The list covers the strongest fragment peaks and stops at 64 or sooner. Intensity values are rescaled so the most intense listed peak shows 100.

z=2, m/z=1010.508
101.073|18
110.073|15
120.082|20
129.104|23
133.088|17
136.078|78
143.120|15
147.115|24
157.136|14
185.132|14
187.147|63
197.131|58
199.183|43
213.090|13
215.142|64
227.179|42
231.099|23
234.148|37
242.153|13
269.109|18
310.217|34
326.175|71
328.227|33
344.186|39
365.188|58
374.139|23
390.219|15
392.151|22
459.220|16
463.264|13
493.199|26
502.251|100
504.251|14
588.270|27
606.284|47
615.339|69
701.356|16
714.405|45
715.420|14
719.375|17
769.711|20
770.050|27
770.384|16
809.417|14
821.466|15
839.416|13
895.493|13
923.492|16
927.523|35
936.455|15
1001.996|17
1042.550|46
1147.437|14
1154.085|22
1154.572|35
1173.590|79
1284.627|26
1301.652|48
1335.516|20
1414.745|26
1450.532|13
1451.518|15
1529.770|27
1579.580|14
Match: LTEFDLQMDNVVLHMSK (prob. 0.99)
Modified residues: none; Share of listed intensity explained: 67%; Backbone bonds with an ion: 14 of 16; Protein match: Biotin carboxyl carrier protein of acetyl-CoA carboxylase (accB, A0AAW9K7F7); Protein's organism: Carnobacterium maltaromaticum
Fragment matches: immonium Q 101.073 | immonium H 110.073 | immonium F 120.082 | y1-H2O 129.104 | y1 147.115 | a2 187.147 | b2-H2O 197.131 | TE-H2O internal 213.090 | b2 215.142 | TE internal 231.099 | y2 234.148 | LQ internal 242.153 | HM internal 269.109 | b3-H2O 326.175 | b3 344.186 | y3 365.188 | EFD-H2O internal 374.139 | EFD internal 392.151 | TEFD internal 493.199 | y4 502.251 | FDLQ internal 504.251 | b5-H2O 588.270 | b5 606.284 | y5 615.339 | b6-H2O 701.356 | y6 714.405 | b6 719.375 | y8 927.523 | p-NH3^2 1001.996 | y9 1042.550 | y10 1173.590 | y11-NH3 1284.627 | y11 1301.652 | y12 1414.745 | y13 1529.770

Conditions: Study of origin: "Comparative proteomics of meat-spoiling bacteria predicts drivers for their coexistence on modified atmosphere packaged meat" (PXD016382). Conditions of this sample: material: bacterial cells; medium: meat simulation medium; time: exponential growth phase. The digesting enzyme was trypsin. Run on Q Exactive HF-X, fragmented with HCD.